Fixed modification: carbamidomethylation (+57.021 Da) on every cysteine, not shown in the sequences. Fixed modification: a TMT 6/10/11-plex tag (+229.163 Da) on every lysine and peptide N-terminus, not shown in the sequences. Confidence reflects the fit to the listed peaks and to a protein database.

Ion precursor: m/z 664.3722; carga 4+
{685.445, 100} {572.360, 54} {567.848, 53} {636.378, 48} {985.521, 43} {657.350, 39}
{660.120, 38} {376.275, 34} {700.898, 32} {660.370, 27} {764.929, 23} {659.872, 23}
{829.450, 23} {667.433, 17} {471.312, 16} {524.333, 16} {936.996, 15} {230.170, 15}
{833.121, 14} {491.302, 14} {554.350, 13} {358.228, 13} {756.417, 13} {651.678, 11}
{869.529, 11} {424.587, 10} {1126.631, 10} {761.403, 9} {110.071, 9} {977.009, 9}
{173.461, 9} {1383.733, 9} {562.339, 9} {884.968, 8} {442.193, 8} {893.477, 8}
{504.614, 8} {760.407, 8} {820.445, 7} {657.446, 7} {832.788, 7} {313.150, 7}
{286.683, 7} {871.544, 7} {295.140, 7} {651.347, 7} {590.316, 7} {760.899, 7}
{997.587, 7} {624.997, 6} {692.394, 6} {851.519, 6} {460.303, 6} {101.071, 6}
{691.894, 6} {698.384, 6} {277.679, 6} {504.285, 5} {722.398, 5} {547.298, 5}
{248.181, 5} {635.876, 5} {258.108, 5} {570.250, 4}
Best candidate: QITIPSQEQEHSQKAN[Deamidated]K
Confidence: 99%
PTMs: deamidation on N16
Chemical formula: C106[13C]12H195N28[15N]3O37
Monoisotopic mass: 2653.4644 Da
Share of listed intensity explained: 89%
Cleavages seen: 16 of 16
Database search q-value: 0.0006
Source protein: Semenogelin-1 (SEMG1, P04279)
Species: Homo sapiens
Fragment matches:
* 101.071 = imm(Q)
* 110.071 = imm(H)
* 230.170 = intact tag
* 258.108 = internal QE
* 295.140 = internal PSQ-H2O
* 313.150 = internal PSQ
* 358.228 = b1
* 376.275 = y1
* 424.587 = y7^3
* 442.193 = internal PSQE
* 460.303 = y4^2
* 471.312 = b2
* 491.302 = y2
* 524.333 = y5^2
* 554.350 = b3-H2O
* 562.339 = y3
* 567.848 = y6^2
* 570.250 = internal PSQEQ
* 572.360 = b3
* 624.997 = y12^3
* 636.378 = y7^2
* 657.350 = y13^3
* 657.446 = a4
* 659.872 = p-H2O^4
* 660.120 = p-NH3^4
* 660.370 = p-NH3^4 iso1
* 667.433 = b4-H2O
* 685.445 = b4
* 691.894 = y8-H2O^2
* 692.394 = y8-H2O^2 iso1
* 698.384 = b14^3
* 700.898 = y8^2
* 756.417 = y9-NH3^2
* 760.407 = b16^3
* 760.899 = b11^2
* 761.403 = b11^2 iso1
* 764.929 = y9^2
* 820.445 = y10-H2O^2
* 829.450 = y10^2
* 851.519 = b6-H2O
* 869.529 = b6
* 884.968 = y11-NH3^2
* 893.477 = y11^2
* 936.996 = y12^2
* 977.009 = y13-NH3^2
* 985.521 = y13^2
* 997.587 = b7
* 1126.631 = b8
* 1383.733 = b10

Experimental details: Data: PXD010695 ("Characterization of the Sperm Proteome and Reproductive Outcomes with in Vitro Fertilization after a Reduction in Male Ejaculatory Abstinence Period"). Source species: Homo sapiens. Sample details: material: sperm from semen; clinical group: normal. Protease for the digest: trypsin. Measured on Orbitrap Fusion (HCD).